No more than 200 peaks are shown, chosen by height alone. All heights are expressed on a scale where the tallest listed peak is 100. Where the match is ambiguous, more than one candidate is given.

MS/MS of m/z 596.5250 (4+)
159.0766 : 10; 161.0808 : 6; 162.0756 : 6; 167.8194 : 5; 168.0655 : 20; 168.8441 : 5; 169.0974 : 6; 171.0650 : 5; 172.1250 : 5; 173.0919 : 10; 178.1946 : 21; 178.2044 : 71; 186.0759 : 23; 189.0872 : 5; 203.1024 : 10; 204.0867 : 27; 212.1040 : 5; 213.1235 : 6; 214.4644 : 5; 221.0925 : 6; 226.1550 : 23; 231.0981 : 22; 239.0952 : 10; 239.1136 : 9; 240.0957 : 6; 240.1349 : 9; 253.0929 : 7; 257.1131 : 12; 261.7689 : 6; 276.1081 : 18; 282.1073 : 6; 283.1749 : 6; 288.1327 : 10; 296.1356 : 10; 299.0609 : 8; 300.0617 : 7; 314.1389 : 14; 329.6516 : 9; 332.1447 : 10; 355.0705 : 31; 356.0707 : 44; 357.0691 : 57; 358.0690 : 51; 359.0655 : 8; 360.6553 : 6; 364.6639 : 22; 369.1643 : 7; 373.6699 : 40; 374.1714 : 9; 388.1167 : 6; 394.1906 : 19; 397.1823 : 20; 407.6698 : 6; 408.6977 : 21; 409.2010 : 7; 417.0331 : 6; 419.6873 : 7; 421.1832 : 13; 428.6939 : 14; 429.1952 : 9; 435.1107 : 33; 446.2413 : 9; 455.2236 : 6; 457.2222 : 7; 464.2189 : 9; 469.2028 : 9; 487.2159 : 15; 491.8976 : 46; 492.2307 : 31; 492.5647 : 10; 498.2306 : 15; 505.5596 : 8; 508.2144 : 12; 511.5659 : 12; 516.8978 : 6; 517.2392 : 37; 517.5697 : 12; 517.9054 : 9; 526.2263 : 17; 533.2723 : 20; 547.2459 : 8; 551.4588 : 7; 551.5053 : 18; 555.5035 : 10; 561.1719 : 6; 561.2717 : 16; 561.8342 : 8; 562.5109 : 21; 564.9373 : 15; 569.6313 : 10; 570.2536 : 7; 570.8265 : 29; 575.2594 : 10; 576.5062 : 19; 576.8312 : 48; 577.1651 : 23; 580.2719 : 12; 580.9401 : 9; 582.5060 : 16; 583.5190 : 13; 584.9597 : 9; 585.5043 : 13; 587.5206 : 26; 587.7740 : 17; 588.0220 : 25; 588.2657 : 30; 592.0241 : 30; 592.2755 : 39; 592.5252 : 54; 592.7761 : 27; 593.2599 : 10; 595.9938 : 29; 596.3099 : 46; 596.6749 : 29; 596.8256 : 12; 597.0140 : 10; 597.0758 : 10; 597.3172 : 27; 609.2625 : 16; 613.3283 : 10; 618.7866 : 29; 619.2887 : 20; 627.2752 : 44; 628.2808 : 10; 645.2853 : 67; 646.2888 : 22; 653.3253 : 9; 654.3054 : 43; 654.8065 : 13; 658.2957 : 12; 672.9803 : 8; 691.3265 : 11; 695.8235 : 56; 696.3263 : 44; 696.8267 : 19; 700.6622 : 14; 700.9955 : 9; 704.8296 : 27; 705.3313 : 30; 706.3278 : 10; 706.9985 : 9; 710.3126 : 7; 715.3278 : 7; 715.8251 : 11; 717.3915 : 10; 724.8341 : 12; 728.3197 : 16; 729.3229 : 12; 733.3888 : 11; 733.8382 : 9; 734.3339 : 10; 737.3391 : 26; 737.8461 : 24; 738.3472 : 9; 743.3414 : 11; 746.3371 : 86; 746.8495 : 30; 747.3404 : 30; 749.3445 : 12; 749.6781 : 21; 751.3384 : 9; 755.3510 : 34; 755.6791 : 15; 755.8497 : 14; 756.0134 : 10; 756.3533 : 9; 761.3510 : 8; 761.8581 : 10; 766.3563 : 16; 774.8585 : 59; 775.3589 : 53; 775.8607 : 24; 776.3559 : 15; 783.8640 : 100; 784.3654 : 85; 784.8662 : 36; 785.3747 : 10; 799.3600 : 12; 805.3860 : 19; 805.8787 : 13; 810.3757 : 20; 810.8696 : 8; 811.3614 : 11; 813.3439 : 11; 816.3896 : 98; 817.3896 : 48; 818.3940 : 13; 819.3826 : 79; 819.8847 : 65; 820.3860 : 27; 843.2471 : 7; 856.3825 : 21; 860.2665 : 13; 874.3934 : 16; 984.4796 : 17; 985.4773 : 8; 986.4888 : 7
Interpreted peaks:
y4	487.2159
y5	588.2657
y6	645.2853
y7	746.3371
y7++	373.6699
y9	874.3934
y21++++	517.2392
b2	221.0925
b4	446.2413
b5	533.2723
b8	816.3896
b8++	408.6977
b9++	457.2222
b10	984.4796
b11++	561.2717
b12++	618.7866
b13++	654.3054
b14++	704.8296
b15++	755.3510
b16++	783.8640
b17++	819.3826
b18+++	580.2719
y2-H2O	231.0981
y3-H2O	332.1447
y4-H2O	469.2028
y5-H2O	570.2536
y6-H2O	627.2752
y6-H2O++	314.1389
y7-H2O	728.3197
y7-H2O++	364.6639
y9-H2O	856.3825
y9-H2O++	428.6939
b8-NH3	799.3600
b14-H2O++	695.8235
b16-H2O++	774.8585
b17-H2O++	810.3757
prec-H2O++++	592.0241
prec-NH3++++	592.2755
internal TG	159.0766
internal PA	169.0974
internal AT	173.0919
internal TT	203.1024
internal PK	226.1550
internal TH	239.1136
internal HD	253.0929
internal GPK	283.1749
internal GTH	296.1356
internal TGTH	397.1823
internal DPAH	421.1832
y7++ iso1	374.1714
b8++ iso1	409.2010
y9-H2O++ iso1	429.1952
prec-NH3++++ iso1	592.5252
prec-NH3++++ iso2	592.7761
b12++ iso1	619.2887
y6-H2O iso1	628.2808
y6 iso1	646.2888
b13++ iso1	654.8065
b14-H2O++ iso1	696.3263
b14-H2O++ iso2	696.8267
b14++ iso1	705.3313
y7-H2O iso1	729.3229
y7 iso1	747.3404
b15++ iso1	755.8497
b15++ iso2	756.3533
b16-H2O++ iso1	775.3589
b16-H2O++ iso2	775.8607
b16-H2O++ iso3	776.3559
b16++ iso1	784.3654
b16++ iso2	784.8662
b16++ iso3	785.3747
b8 iso1	817.3896
b8 iso2	818.3940
b17++ iso1	819.8847
b17++ iso2	820.3860
b10 iso1	985.4773
b10 iso2	986.4888
Peptide call: YGPKSPADPAHDATTGATGTHTET, firm
Molecular formula: C100H151N29O39
Calculated mass: 2382.0724 Da
Precursor error: -0.6 ppm
Backbone bonds with an ion: 17 of 23
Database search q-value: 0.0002
Protein: Uncharacterized protein (LOC112275912, A0A2K1IJ93)
Observed mass: 2382.071 Da
Order taken from the database: Y1-G2, P6-D8, H21-T24

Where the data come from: The sample is from Physcomitrium patens. Sample details: material: gametophore; extract: endogenous peptides. The analysis was done without digesting the sample with a protease. These are HCD spectra acquired on Q Exactive HF.